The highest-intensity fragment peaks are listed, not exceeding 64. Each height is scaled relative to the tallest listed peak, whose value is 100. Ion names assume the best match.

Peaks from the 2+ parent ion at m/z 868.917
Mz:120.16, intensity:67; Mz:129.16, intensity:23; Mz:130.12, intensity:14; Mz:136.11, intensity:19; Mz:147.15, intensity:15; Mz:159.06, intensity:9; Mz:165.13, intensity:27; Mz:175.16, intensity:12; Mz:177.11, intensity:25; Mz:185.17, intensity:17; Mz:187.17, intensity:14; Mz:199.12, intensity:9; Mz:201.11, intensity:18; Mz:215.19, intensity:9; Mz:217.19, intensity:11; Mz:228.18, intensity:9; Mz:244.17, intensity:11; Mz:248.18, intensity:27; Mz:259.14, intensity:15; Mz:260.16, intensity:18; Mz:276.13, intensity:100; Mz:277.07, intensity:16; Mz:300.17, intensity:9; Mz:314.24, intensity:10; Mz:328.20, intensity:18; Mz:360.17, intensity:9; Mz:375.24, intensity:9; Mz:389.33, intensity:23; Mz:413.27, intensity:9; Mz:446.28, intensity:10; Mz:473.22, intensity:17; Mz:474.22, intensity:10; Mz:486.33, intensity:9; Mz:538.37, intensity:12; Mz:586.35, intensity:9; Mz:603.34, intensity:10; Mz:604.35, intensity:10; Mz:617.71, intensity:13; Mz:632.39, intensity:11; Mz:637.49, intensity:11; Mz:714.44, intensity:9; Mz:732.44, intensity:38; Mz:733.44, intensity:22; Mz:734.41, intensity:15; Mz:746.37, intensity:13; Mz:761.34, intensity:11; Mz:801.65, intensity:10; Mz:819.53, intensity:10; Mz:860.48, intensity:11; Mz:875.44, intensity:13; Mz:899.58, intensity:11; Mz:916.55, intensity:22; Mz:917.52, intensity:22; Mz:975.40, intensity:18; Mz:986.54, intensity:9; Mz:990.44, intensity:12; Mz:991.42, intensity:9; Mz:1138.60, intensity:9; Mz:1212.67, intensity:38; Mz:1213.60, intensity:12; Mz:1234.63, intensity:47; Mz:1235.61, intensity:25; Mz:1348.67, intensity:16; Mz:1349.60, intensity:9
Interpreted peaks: y1 +K = 147.15; y2 +L = 260.16; y3 +D = 375.24; y4 +A = 446.28; y5 +W = 632.39; y6 +N = 746.37; y7 +E = 875.44; y8 +D = 990.44; y10 +PF = 1234.63; y11 +N = 1348.67; b2 +FQ = 276.13; b3 +I = 389.33; y1-18 = 129.16; b2-17 = 259.14; b4-17 = 486.33; a2 = 248.18; imm(W) = 159.06; y10 13C = 1235.61; y11 13C = 1349.60
Candidates, best first:
1. FQINPFDENWADLK | 99%
Modified residues: none
Formula: C81H113N19O24
Matched intensity: 37%
Bonds covered: 11 of 13
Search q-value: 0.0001
Protein: Uncharacterized protein (A0A913X4I0)
Protein positions: 329-342
Precursor neutral mass: 1735.819 Da

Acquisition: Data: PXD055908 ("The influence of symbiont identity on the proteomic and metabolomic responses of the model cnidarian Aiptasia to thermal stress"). Taxon: Exaiptasia diaphana. Sample conditions: material: host tissue fraction (symbionts removed). Digest: trypsin. Mass spectrometer Orbitrap Fusion Lumos, fragmentation HCD. Expect fragment mass errors of up to 0.5 m/z.